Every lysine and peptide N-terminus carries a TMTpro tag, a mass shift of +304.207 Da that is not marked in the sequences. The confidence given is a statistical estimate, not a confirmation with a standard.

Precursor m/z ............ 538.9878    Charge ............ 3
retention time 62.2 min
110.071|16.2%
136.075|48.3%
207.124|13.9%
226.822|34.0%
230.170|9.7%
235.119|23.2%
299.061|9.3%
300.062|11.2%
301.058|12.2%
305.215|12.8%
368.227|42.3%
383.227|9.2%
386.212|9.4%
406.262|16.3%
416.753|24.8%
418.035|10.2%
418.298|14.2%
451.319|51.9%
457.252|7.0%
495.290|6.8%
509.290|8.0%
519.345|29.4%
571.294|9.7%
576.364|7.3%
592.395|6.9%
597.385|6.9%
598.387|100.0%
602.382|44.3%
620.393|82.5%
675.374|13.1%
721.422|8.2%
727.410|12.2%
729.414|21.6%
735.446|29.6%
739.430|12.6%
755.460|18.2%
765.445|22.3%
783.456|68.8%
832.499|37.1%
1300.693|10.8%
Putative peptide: TLTYPHFK
Confidence: 99%
PTMs: only the fixed ones | Theoretical neutral mass: 1613.9427 Da | Precursor mass error: -0.7 ppm | Bond coverage: 7 of 7 | Protein's organism: Bdellovibrio bacteriovorus
Assigned peaks: [(451.319, "y1"), (598.387, "y2"), (735.446, "y3"), (368.227, "y3++"), (832.499, "y4"), (416.753, "y4++"), (406.262, "b1"), (519.345, "b2"), (620.393, "b3"), (783.456, "b4"), (509.290, "b6++"), (602.382, "b3-H2O"), (765.445, "b4-H2O"), (592.395, "a3"), (755.460, "a4"), (207.124, "internal-PH-CO"), (235.119, "internal-PH"), (110.071, "immonium H"), (136.075, "immonium Y"), (305.215, "cleaved tag")]
Likely also present: IFSSAAYNAGPGR (3+), giving y4 386.212, y5 457.252, y6 571.294, b4 739.430

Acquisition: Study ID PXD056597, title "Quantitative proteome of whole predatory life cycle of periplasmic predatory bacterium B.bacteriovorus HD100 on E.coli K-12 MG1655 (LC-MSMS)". The sample material stems from Bdellovibrio bacteriovorus HD100. Digestion protease: trypsin. Spectra were acquired on Orbitrap Fusion Lumos.